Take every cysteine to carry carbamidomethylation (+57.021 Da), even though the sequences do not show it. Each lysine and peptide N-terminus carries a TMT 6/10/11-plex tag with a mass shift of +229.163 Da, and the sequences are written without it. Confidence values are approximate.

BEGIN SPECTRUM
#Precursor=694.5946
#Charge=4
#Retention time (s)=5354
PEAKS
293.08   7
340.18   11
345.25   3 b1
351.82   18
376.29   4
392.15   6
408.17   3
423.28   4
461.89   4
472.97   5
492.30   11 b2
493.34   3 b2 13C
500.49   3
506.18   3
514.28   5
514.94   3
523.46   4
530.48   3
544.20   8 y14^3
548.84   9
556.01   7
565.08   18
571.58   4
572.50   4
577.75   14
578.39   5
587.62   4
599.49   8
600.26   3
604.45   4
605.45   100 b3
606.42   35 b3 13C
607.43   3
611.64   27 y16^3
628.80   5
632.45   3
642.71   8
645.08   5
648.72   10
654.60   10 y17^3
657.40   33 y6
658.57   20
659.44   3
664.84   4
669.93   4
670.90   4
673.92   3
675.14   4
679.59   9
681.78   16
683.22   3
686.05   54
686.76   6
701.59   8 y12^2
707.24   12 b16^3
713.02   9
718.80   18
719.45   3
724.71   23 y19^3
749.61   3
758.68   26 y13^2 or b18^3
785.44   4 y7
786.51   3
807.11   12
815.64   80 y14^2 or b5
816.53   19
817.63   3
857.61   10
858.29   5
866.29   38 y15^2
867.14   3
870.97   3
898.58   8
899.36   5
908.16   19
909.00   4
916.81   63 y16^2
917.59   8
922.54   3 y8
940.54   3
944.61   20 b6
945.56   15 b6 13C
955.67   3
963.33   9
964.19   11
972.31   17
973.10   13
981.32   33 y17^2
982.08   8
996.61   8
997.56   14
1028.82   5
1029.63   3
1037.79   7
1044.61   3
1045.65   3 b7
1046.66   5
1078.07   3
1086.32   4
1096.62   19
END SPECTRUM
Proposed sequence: DFLPLETTNNNNNHHQPGAWAR [0.99]
PTMs: only the fixed ones
Formula: C118[13C]4H180N37[15N]O37
Error: +0.6 ppm
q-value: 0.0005
Protein match: Terminal nucleotidyltransferase 4B (TENT4B, Q8NDF8)
Position in protein: 20-41
Species: Homo sapiens
Precursor neutral mass: 2774.349 Da

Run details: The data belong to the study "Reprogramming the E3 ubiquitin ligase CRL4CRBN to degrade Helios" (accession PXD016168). Species: Homo sapiens. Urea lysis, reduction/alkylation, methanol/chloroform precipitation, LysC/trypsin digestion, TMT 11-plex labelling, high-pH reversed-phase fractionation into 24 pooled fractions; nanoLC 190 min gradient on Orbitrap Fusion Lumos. Sample conditions: run type: fraction series; strain: Jurkat; material: cells; health: T-cell acute lymphoblastic leukemia cell line; time: 4 hours; tmt channels: vehicle (DMSO) x3, ALV1 1 µM, ALV2 1 µM; fraction: 22. The proteins were cleaved with trypsin. Mass spectrometer: Orbitrap Fusion Lumos. Fragmentation method: CID. Fragment tolerance: 0.5 m/z.